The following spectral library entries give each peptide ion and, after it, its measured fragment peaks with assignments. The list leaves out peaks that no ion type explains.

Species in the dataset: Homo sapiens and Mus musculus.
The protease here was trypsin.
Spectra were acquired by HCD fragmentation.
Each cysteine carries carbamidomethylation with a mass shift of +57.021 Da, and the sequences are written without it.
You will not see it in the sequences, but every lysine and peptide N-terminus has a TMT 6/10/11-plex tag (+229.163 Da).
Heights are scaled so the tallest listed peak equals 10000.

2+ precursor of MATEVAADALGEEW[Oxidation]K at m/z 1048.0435
230.170:10000 (cleaved tag);
560.338:4629 (y2-H2O);
662.337:4531 (b4);
376.275:4175 (y1);
761.404:3604 (b5);
432.247:3464 (b2);
361.211:3101 (b1);
1019.502:2351 (b8 iso1);
1018.504:2130 (b8);
533.295:1876 (b3);
832.445:1591 (b6);
1077.585:1431 (y7);
333.214:1382 (a1);
1089.549:1182 (b9);
578.345:1179 (y2);
1264.644:1171 (y9 iso1);
707.390:1044 (y3);
893.454:877 (y5);
1263.640:800 (y9)
Est. probability: 90%